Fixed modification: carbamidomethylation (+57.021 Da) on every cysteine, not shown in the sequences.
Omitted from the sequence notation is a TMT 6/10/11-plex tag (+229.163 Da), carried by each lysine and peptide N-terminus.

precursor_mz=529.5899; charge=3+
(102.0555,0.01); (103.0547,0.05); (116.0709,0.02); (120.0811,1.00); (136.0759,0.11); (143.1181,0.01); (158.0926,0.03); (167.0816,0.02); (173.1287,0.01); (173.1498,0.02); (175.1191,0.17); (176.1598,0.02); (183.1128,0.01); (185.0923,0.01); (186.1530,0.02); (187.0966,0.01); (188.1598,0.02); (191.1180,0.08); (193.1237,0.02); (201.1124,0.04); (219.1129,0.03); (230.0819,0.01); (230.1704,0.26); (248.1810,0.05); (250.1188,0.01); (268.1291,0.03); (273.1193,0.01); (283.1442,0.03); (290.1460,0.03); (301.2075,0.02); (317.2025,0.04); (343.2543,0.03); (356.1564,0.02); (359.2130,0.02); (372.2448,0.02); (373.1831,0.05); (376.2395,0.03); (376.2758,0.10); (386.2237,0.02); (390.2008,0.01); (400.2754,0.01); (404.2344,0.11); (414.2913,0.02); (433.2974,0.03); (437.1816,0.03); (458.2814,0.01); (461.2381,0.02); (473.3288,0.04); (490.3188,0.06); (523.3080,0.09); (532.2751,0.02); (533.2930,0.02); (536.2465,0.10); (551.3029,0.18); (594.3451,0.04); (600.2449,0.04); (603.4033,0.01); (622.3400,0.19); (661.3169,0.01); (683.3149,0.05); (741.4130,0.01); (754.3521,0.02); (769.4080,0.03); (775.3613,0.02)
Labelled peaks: imm(F) = 120.0811, imm(Y) = 136.0759, y1-NH3 = 158.0926, y1 = 175.1191, int. FA-CO = 191.1180, int. FA = 219.1129, whole tag = 230.1704, y2-NH3 = 273.1193, y2 = 290.1460, b1 = 317.2025, y3-CH4SO = 373.1831, a2 = 376.2395, b2-H2O = 386.2237, b2 = 404.2344, y3 = 437.1816, a3 = 523.3080, b3-H2O = 533.2930, y4-CH4SO = 536.2465, b3 = 551.3029, a4 = 594.3451, y4 = 600.2449, b4 = 622.3400, y5-CH4SO = 683.3149, a5 = 741.4130, y6-CH4SO = 754.3521, b5 = 769.4080
Assignment: SSFAFAFYM(ox)DR (0.99)
PTMs: oxidation on M9
Calculated monoisotopic mass: 1585.7438 Da
Bond coverage: 9 of 10
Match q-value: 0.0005
Measured neutral mass: 1585.748 Da
Order taken from the database: A6-F7

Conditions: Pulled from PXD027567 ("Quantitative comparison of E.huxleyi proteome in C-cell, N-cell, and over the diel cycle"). The sample was obtained from Emiliania huxleyi. Digested with trypsin. How were the spectra acquired? On Q Exactive HF, using HCD.